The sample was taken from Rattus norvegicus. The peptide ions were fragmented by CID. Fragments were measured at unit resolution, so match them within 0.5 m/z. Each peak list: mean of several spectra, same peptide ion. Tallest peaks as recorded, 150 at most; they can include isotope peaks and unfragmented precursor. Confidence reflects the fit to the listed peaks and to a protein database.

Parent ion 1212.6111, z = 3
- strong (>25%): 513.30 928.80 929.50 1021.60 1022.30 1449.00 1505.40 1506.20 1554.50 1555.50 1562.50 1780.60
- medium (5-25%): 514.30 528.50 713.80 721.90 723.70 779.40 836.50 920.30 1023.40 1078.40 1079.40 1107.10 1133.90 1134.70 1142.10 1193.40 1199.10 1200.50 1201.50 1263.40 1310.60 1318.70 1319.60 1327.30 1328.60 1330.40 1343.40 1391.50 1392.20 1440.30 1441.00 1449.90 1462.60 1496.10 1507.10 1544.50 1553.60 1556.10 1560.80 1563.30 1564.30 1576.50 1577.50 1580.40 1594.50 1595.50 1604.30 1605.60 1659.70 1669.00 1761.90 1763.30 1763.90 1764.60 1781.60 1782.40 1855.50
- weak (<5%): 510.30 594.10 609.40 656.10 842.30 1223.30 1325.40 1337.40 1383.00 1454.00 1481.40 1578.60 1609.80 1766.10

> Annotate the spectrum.
510.30 b6-18
513.30 y5
514.30 y5 M+1
842.30 y8
928.80 y18^2
929.50 y9
1021.60 y19^2
1078.40 y20^2
1142.10 y21^2
1199.10 y22^2
1200.50 y12
1201.50 y12 M+1
1263.40 y23^2
1327.30 y24^2
1328.60 y13
1449.00 y26^2
1505.40 y27^2
1553.60 b29-18^2 or b29-17^2
1554.50 y28^2
1562.50 b29^2
1604.30 y29^2
1763.90 b16-17

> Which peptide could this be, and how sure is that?
TAGAQVVLNEQELQLWPSDLDKPSSSESLPPGSR
Reliability: very high

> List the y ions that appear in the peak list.
y5, y8, y9, y12, y13, y18, y19, y20, y21, y22, y23, y24, y26, y27, y28 and y29.

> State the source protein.
2',3'-cyclic-nucleotide 3'-phosphodiesterase (Cnp, P13233), residues 294 to 327.

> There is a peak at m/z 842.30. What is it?
m/z 842.30 is labelled y8, which refers to the last 8 residues (ESLPPGSR), charge 1+.